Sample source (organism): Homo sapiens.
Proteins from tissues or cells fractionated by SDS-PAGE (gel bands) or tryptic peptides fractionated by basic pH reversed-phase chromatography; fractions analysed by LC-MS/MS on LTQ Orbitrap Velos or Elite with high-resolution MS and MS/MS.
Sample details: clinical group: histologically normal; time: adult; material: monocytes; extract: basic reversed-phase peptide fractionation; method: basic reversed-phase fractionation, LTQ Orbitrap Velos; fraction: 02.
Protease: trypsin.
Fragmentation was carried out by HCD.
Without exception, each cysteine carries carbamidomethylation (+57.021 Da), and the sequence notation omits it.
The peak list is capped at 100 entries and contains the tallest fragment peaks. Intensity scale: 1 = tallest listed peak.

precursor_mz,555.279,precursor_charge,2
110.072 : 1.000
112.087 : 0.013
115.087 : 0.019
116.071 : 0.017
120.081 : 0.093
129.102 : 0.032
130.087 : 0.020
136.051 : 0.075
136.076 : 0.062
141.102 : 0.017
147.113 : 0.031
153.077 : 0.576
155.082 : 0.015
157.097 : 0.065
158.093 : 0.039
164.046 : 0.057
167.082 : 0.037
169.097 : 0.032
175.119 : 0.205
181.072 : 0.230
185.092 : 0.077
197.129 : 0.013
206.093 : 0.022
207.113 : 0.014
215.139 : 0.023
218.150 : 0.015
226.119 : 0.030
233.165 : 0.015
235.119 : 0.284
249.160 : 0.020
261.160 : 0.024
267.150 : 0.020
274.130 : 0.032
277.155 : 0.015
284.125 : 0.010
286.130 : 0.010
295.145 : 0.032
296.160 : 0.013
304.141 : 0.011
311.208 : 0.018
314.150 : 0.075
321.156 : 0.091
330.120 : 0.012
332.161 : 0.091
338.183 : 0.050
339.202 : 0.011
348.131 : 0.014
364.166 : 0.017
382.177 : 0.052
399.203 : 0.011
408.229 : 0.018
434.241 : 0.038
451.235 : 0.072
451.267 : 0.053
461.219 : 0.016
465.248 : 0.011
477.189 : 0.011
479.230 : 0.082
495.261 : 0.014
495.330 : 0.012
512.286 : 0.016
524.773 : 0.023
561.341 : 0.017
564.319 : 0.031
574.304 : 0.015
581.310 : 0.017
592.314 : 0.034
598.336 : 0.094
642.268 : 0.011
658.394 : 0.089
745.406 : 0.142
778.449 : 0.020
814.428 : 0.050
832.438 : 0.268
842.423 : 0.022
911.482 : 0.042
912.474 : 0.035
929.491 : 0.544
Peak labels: 110.072 -> imm H, 153.077 -> a1, 929.491 -> y7, 832.438 -> y6, 181.072 -> b1, 175.119 -> y1, 745.406 -> y5, 598.336 -> y4, 120.081 -> imm F, 332.161 -> PSF internal, 321.156 -> y2-NH3, 479.230 -> PSFF internal, 185.092 -> PS internal, 314.150 -> PSF-H2O internal, 157.097 -> PS-CO internal, 136.076 -> imm Y, 451.267 -> y3, 382.177 -> SFF internal, 814.428 -> y6-H2O, 338.183 -> y2, 911.482 -> y7-H2O, 158.093 -> y1-NH3, 434.241 -> y3-NH3, 167.082 -> PS-H2O internal, 592.314 -> PSFFL internal, 295.145 -> FF internal, 261.160 -> FL internal, 267.150 -> FF-CO internal, 249.160 -> LY-CO internal, 408.229 -> FFL internal, 581.310 -> y4-NH3, 364.166 -> SFF-H2O internal, 233.165 -> FL-CO internal, 277.155 -> LY internal, 495.261 -> SFFL internal, 112.087 -> imm R-NH3, 465.248 -> y7²⁺
Best match: [Carbamyl]-HPSFFLYR - 0.99
Modifications: carbamylation on the N-terminus
Theoretical neutral mass: 1108.5454 Da
Protein: Cathepsin S (CTSS, P25774)
Taxon: Homo sapiens
Order not shown by the fragments: none